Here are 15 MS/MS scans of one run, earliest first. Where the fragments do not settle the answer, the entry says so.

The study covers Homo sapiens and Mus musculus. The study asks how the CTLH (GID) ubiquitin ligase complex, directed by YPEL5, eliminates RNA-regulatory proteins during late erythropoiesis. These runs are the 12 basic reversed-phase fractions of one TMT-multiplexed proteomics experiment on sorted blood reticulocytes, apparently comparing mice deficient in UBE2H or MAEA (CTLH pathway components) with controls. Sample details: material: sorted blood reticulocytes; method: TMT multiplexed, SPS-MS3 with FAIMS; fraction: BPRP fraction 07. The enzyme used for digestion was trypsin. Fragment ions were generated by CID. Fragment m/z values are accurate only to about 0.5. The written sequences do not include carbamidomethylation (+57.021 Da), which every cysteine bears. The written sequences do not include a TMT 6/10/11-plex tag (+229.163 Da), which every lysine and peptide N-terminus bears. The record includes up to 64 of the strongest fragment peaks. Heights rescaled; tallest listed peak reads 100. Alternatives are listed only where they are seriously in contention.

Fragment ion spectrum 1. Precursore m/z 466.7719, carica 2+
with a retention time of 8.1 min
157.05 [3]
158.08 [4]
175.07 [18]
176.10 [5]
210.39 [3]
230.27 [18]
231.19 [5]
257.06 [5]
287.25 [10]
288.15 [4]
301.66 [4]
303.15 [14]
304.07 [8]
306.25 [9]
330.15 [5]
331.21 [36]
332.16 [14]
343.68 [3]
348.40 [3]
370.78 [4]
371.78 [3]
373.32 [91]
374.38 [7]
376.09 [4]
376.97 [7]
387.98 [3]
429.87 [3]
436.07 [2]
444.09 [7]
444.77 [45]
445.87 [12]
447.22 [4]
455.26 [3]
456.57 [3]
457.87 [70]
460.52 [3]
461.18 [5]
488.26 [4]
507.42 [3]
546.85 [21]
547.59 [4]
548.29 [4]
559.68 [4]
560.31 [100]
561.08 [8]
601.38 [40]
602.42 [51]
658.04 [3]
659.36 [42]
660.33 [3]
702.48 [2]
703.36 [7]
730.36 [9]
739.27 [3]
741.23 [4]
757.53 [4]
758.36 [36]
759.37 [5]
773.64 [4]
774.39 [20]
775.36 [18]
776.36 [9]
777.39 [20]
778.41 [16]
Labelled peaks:
y1: 175.07
y3: 331.21
b1: 287.25
b4: 602.42
b5: 659.36
b6: 758.36
y1-NH3: 158.08
a3: 461.18
a6: 730.36
prec-H2O++: 457.87
b5 isotope: 660.33
b6 isotope: 759.37
Plausible peptides:
1. GSDIGVR (0.80)
2. none of these (0.20)
Measured neutral mass: 931.529 Da

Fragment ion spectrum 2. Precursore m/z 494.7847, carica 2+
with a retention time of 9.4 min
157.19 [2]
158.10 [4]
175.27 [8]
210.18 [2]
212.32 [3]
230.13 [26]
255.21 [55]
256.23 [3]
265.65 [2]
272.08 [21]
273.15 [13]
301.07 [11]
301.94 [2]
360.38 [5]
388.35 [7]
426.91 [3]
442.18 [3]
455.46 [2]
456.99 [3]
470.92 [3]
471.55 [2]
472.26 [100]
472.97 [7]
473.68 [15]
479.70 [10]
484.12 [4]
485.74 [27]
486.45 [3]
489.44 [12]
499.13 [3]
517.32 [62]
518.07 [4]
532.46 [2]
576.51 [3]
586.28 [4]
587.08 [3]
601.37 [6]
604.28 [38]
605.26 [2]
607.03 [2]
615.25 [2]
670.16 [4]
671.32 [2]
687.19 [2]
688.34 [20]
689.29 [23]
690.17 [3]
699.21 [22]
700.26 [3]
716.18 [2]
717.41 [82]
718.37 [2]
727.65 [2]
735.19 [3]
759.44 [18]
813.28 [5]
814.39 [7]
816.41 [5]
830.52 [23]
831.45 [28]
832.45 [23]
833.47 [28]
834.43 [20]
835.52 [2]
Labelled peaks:
y1: 175.27
y2: 272.08
y4: 472.26
y5: 601.37
y6: 688.34
b1: 301.07
b2: 388.35
b3: 517.32
b4: 604.28
b5: 717.41
b6: 814.39
y1-NH3: 158.10
y2-NH3: 255.21
b3-H2O: 499.13
b4-H2O: 586.28
a3: 489.44
prec-H2O++: 485.74
b4 isotope: 605.26
b5 isotope: 718.37
Plausible peptides:
1. ASESIPR (0.99)
Elemental formula: C39[13C]4H74N11[15N]O14
Matched intensity: 58%
Measured neutral mass: 987.555 Da
Order not shown by the fragments: none

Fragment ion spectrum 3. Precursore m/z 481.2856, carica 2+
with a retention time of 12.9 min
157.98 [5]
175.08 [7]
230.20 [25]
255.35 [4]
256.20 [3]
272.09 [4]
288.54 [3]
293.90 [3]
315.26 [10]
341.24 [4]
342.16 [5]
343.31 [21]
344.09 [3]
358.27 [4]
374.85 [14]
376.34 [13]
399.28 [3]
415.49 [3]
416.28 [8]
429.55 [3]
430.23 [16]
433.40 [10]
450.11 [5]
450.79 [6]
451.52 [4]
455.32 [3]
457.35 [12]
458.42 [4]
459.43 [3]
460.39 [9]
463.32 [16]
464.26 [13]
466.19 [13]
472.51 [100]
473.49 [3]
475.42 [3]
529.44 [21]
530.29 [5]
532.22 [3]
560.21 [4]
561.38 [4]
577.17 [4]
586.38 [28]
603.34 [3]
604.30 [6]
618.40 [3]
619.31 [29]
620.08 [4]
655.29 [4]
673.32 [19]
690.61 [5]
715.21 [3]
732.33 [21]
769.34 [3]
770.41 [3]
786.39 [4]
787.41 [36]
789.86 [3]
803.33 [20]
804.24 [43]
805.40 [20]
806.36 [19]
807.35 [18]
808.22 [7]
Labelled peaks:
y1: 175.08
y3: 376.34
y4: 433.40
y5: 532.22
y6: 619.31
b1: 343.31
b2: 430.23
b3: 529.44
b4: 586.38
b5: 673.32
b6: 787.41
y2-NH3: 272.09
y3-H2O: 358.27
y4-NH3: 416.28
a1: 315.26
prec-H2O++: 472.51
b3 isotope: 530.29
Plausible peptides:
1. LSVGSNR (0.90)
Elemental formula: C37[13C]4H73N12[15N]O13
Matched intensity: 47%
Measured neutral mass: 960.557 Da
Order not shown by the fragments: none

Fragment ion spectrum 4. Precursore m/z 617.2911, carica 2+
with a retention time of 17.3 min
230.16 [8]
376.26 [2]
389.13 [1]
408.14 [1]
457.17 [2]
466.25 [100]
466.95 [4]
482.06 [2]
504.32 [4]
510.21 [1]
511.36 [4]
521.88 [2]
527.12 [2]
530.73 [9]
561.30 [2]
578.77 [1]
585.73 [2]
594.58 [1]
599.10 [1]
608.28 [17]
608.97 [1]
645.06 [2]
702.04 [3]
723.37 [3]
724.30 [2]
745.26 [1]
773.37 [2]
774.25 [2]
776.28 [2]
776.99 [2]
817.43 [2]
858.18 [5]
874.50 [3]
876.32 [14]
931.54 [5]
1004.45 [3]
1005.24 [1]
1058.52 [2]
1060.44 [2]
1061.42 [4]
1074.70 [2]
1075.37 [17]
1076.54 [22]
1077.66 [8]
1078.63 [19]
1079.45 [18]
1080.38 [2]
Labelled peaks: -
Plausible peptides: unassigned
Measured neutral mass: 1232.568 Da

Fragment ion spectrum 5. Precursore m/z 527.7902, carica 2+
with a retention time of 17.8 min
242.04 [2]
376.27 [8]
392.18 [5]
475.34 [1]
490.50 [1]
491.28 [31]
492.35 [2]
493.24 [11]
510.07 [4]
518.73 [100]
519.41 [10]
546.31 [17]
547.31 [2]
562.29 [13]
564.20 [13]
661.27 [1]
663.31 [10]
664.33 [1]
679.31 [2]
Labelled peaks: -
Plausible peptides: unidentified
Measured neutral mass: 1053.566 Da

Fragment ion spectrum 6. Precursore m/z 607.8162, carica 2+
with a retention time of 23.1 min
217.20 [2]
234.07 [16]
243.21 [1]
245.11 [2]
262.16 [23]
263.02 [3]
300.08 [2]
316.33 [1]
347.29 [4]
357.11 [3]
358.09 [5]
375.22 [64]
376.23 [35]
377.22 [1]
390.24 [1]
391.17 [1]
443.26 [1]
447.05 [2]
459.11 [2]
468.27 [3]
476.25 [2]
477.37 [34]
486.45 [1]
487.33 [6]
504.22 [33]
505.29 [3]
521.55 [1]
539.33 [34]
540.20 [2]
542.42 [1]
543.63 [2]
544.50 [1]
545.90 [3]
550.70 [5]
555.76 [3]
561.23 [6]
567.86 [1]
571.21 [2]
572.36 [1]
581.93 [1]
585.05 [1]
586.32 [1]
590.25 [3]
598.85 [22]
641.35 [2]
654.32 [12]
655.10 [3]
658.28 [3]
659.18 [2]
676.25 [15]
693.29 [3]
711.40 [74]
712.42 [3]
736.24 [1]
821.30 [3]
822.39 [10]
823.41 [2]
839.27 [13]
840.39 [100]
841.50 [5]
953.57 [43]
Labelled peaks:
y2: 539.33
y3: 654.32
y4: 711.40
b3: 504.22
b4: 561.23
b5: 676.25
b6: 839.27
y4-H2O: 693.29
b5-H2O: 658.28
b6-H2O: 821.30
prec-H2O++: 598.85
b3 isotope: 505.29
y2 isotope: 540.20
y4 isotope: 712.42
Plausible peptides:
1. CGGGDYK (0.90)
Elemental formula: C46[13C]8H85N11[15N]2O16S
Matched intensity: 35%
Species: Mus musculus
Measured neutral mass: 1213.618 Da
Order not shown by the fragments: C1-G3

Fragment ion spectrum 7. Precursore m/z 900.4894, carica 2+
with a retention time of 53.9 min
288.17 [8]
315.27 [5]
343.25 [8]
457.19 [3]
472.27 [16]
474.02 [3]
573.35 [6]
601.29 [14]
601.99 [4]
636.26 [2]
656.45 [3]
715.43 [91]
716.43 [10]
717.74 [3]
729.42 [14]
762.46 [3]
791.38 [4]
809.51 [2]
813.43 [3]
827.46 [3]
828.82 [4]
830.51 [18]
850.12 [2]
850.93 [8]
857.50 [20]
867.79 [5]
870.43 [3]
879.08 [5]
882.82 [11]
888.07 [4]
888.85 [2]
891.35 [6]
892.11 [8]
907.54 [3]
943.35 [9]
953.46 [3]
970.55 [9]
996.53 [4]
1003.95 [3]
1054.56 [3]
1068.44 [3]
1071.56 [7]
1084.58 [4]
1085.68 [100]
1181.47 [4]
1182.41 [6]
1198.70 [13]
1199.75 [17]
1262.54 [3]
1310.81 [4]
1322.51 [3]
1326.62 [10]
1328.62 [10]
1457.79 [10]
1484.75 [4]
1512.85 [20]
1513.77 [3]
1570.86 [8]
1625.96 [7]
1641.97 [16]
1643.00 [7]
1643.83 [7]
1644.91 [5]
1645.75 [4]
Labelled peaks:
y2: 288.17
y6: 715.43
y7: 830.51
y8: 943.35
y9: 1071.56
y10: 1199.75
y11: 1328.62
y12: 1457.79
b1: 343.25
b2: 472.27
b3: 601.29
b4: 729.42
b5: 857.50
b6: 970.55
b7: 1085.68
b8: 1198.70
b9: 1326.62
b11: 1512.85
b12: 1625.96
y4-NH3: 457.19
y7-NH3: 813.43
y9-NH3: 1054.56
y11-H2O: 1310.81
b6-NH3: 953.46
b7-NH3: 1068.44
a1: 315.27
a3: 573.35
a11: 1484.75
y6 isotope: 716.43
b11 isotope: 1513.77
Plausible peptides:
1. LEEQQLDLQGELR (0.99)
Elemental formula: C74[13C]4H131N20[15N]O27
Matched intensity: 73%
Species: Mus musculus
Measured neutral mass: 1798.964 Da
Order not shown by the fragments: G10-E11

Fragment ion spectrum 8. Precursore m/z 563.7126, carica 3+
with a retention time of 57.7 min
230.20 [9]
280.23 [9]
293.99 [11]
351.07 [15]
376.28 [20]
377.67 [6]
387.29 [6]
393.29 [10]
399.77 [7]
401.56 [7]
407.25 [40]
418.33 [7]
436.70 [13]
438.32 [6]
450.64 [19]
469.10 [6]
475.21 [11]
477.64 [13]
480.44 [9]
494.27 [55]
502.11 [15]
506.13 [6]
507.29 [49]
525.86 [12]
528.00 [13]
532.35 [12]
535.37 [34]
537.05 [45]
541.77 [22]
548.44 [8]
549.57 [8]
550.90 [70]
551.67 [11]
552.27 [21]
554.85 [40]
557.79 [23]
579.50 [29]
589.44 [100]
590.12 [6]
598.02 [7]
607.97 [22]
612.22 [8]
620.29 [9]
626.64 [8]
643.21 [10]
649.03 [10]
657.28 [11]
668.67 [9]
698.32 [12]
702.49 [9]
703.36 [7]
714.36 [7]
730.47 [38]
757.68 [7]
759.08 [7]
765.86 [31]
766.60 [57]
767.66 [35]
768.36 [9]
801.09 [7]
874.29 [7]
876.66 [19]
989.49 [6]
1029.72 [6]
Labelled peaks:
y1: 376.28
y2: 475.21
y3: 532.35
y4: 589.44
y5: 702.49
y7: 876.66
y8: 989.49
y9++: 552.27
b2++: 351.07
b3++: 407.25
b5++: 494.27
b6++: 550.90
b7++: 579.50
b8++: 607.97
prec-H2O+++: 557.79
Plausible peptides:
1. KLLSSLGGVK (0.99)
Elemental formula: C69[13C]12H144N15[15N]3O19
Matched intensity: 39%
Species: Mus musculus
Measured neutral mass: 1688.116 Da
Order not shown by the fragments: none

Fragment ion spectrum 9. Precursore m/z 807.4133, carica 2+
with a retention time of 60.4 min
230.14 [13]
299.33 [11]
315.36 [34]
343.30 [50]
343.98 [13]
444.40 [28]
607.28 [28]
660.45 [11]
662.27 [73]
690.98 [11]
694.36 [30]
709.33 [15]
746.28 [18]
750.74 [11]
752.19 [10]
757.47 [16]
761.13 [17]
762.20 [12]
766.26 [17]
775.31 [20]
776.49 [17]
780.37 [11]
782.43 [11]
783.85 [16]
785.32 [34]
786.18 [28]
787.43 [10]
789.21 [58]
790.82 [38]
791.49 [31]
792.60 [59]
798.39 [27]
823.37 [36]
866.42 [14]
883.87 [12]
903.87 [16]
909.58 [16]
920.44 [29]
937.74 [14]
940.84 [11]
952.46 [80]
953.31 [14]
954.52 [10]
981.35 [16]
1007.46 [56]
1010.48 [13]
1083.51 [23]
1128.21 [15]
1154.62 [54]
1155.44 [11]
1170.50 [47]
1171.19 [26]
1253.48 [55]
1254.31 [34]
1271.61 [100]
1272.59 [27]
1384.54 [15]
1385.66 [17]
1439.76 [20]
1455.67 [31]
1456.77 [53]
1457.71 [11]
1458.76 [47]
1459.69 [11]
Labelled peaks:
y5: 662.27
y6: 791.49
y7: 920.44
y8: 1007.46
y9: 1170.50
y10: 1271.61
b1: 343.30
b2: 444.40
b3: 607.28
b4: 694.36
b5: 823.37
b6: 952.46
b7: 1083.51
b8: 1154.62
b9: 1253.48
b10: 1439.76
a1: 315.36
prec-H2O++: 798.39
b6 isotope: 953.31
b8 isotope: 1155.44
b9 isotope: 1254.31
y10 isotope: 1272.59
Plausible peptides:
1. LTYSEEMAVWR (0.99)
Elemental formula: C70[13C]4H113N16[15N]O21S
Matched intensity: 52%
Species: Mus musculus
Measured neutral mass: 1612.812 Da
Order not shown by the fragments: none

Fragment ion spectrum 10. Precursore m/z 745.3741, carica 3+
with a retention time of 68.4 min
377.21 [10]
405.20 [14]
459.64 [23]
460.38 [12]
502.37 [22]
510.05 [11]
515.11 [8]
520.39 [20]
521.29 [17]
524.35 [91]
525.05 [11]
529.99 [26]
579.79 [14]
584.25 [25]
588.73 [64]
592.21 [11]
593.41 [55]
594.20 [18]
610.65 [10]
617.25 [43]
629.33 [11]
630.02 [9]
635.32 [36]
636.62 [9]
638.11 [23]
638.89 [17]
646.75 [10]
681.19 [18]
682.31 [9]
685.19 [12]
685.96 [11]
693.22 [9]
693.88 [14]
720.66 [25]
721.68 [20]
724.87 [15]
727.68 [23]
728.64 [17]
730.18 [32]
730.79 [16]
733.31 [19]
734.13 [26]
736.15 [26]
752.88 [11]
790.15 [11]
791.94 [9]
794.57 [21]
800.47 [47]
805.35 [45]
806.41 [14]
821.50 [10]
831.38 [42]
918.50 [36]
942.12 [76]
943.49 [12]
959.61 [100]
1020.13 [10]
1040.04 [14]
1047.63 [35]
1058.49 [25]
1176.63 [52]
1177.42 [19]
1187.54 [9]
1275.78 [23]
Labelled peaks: -
Plausible peptides: no peptide assigned
Measured neutral mass: 2233.100 Da

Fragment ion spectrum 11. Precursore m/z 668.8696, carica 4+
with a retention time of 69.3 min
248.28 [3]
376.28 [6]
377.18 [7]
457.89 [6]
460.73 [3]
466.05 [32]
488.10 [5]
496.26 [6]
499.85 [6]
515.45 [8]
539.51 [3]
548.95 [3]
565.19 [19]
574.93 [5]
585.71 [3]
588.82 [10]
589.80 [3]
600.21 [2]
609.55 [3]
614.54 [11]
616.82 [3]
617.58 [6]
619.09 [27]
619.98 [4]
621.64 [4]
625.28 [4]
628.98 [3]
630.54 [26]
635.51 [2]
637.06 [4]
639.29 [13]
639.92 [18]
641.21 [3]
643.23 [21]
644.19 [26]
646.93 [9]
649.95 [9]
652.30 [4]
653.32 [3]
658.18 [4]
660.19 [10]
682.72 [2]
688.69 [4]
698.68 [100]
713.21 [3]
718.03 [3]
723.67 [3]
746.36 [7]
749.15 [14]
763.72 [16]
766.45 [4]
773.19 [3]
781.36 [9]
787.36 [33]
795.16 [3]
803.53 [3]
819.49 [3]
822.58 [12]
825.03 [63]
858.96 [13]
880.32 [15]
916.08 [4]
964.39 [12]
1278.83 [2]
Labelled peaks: -
Plausible peptides: unknown
Measured neutral mass: 2671.449 Da

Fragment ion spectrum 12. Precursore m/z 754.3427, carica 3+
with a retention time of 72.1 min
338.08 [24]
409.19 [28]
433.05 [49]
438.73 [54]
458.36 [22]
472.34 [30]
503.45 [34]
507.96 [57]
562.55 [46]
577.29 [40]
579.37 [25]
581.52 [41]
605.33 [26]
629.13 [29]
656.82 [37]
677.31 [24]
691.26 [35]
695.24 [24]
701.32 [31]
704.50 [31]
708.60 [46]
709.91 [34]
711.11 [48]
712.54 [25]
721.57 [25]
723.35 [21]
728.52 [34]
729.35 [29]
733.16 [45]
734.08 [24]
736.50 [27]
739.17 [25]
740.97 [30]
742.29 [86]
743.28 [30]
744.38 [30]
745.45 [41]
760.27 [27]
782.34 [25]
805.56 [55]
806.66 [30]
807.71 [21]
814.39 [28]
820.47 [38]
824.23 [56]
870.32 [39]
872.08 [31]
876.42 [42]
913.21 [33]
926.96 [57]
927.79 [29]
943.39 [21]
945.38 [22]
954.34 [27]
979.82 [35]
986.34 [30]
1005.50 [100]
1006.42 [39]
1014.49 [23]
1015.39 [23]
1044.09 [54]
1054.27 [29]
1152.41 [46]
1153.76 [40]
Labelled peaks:
y3: 433.05
y5: 691.26
y6: 820.47
y9++: 629.13
b2: 458.36
b3: 605.33
b5: 805.56
b6: 876.42
b7: 1005.50
b9++: 656.82
b10++: 721.57
b14++: 979.82
b15++: 1044.09
b10-H2O++: 712.54
a3 or b8++: 577.29
b5 isotope: 806.66
b7 isotope: 1006.42
Plausible peptides:
1. EVFSLAEFCEEEEEER (0.99)
Elemental formula: C94[13C]4H146N21[15N]O37S
Matched intensity: 30%
Species: Mus musculus
Measured neutral mass: 2260.006 Da
Order not shown by the fragments: E1-V2, S4-L5, F8-C9

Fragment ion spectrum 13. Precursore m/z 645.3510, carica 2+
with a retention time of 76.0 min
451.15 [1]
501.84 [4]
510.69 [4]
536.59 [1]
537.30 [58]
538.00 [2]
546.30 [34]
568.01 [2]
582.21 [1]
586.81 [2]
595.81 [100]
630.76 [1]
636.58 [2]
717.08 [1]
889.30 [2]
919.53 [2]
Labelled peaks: -
Plausible peptides: none found
Measured neutral mass: 1288.687 Da

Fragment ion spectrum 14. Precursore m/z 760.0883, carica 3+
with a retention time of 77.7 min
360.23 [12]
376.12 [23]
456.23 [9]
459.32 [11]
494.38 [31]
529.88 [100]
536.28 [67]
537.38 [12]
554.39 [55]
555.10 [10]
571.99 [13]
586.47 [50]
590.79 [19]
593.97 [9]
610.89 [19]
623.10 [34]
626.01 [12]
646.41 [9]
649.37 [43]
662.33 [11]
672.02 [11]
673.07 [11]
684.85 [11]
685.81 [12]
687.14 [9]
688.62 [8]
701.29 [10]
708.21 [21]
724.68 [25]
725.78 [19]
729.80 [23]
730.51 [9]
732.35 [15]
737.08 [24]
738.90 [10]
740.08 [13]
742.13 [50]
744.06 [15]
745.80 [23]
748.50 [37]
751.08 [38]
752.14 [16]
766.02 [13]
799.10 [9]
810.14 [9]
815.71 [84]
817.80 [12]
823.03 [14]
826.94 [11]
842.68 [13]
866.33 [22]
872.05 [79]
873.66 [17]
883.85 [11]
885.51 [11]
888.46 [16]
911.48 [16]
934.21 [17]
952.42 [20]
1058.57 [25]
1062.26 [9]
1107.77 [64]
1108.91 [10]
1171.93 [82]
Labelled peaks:
y1: 376.12
y2: 536.28
y3: 649.37
y4: 748.50
y5: 911.48
y7: 1107.77
y7++: 554.39
y8++: 610.89
y9++: 646.41
y11++: 724.68
b6: 888.46
b8: 1058.57
b8++: 529.88
b9++: 586.47
b12++: 766.02
b13++: 815.71
b14++: 872.05
y4-H2O: 730.51
a2: 459.32
y2 isotope: 537.38
y7 isotope: 1108.91
Plausible peptides:
1. QESQEGVALPVYVICK (0.99)
Elemental formula: C96[13C]8H170N22[15N]2O30S
Matched intensity: 50%
Species: Mus musculus
Measured neutral mass: 2277.243 Da
Order not shown by the fragments: Q1-E5, P10-V11

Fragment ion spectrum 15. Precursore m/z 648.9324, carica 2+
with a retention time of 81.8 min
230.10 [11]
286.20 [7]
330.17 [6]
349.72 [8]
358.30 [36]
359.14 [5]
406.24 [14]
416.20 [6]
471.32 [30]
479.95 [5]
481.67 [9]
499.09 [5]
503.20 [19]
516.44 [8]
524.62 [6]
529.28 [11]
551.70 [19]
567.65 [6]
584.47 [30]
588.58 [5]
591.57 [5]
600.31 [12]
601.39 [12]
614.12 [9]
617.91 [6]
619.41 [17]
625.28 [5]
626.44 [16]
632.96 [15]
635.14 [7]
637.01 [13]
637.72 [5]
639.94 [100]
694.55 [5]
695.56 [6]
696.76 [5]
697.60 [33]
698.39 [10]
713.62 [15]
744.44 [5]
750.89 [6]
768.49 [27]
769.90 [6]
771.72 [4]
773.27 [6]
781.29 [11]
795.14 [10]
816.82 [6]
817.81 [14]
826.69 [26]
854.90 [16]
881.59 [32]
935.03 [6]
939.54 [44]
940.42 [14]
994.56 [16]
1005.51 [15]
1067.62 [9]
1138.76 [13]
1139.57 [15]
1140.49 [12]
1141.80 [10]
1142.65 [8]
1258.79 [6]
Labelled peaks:
y3: 416.20
y4: 529.28
y5: 600.31
y6: 713.62
y7: 826.69
y8: 939.54
b1: 358.30
b2: 471.32
b3: 584.47
b4: 697.60
b5: 768.49
b6: 881.59
b7: 994.56
y2-NH3: 286.20
y6-H2O: 695.56
a1: 330.17
prec-H2O++: 639.94
b1 isotope: 359.14
y8 isotope: 940.42
Plausible peptides:
1. QLLLALLQR (0.99)
Elemental formula: C57[13C]4H110N15[15N]O14
Matched intensity: 52%
Measured neutral mass: 1295.850 Da
Order not shown by the fragments: Q8-R9